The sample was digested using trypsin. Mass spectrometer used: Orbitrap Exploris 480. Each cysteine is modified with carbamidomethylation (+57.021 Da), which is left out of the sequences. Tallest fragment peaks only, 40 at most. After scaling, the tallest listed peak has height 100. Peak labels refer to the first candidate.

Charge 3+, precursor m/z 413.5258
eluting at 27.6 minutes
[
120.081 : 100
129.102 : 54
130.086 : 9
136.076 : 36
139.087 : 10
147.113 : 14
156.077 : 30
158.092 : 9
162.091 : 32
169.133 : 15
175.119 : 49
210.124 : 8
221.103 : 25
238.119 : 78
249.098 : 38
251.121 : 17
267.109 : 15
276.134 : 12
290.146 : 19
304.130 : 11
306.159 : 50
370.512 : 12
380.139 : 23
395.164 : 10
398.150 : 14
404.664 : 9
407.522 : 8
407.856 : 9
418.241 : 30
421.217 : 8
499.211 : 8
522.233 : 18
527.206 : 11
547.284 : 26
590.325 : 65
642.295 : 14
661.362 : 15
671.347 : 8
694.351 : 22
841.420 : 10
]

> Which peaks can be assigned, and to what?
[(175.119, "y1"), (290.146, "y2"), (418.241, "y3"), (547.284, "y4"), (694.351, "y5"), (841.420, "y6"), (421.217, "y6++"), (370.512, "y8+++"), (267.109, "b2"), (398.150, "b3"), (158.092, "y1-NH3"), (249.098, "b2-H2O"), (380.139, "b3-H2O"), (527.206, "b4-H2O"), (407.522, "p-H2O+++"), (120.081, "imm. F"), (407.856, "p-H2O+++ isotope")]

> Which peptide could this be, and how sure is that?
EHMFFEKDR (very strong, 99%)